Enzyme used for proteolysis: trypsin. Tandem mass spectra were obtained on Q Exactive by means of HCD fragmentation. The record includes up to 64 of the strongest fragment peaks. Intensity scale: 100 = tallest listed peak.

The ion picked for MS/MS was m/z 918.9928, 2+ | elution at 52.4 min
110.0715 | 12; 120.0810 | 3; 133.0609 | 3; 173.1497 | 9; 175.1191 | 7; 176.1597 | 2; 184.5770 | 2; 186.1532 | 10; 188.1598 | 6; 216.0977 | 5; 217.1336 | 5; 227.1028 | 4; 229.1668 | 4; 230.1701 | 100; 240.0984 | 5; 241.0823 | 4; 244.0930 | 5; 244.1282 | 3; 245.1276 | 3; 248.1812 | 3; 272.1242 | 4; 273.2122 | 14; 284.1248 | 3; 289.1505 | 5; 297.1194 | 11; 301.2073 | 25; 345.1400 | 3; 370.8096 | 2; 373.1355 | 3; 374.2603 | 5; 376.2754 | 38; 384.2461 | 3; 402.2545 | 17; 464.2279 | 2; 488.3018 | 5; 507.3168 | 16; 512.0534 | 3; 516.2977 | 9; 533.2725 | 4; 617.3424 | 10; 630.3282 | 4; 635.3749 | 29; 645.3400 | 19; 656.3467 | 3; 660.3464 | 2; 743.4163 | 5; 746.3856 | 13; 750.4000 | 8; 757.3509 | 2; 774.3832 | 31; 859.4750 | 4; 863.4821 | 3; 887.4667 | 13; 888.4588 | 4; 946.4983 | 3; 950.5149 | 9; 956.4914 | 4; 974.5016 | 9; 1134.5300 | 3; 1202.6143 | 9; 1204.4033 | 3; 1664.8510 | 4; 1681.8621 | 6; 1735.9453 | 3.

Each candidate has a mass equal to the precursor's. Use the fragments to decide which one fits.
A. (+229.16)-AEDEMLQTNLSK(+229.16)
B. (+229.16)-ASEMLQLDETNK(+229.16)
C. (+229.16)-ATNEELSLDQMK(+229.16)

Answer: C
A count of matched b and y ions gives 2 for A, 2 for B and 14 for C.

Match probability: 99%
Peak assignments: tag ion 230.1701, y1 376.2754, b5 774.3832, y3 635.3749, b1 301.2073, b4 645.3400, b2 402.2545, y2 507.3168, a1 273.2122, b6 887.4667, a5 746.3856, a4 617.3424, b7 974.5016, b3 516.2977, b9 1202.6143, y6 950.5149, y4 750.4000, a3 488.3018, int NE 244.0930, a2 374.2603, int TN 216.0977, b7-H2O 956.4914, a6 859.4750, b2-H2O 384.2461, int TNE 345.1400, y5 863.4821, int NEE 373.1355, a7 946.4983, b5-NH3 757.3509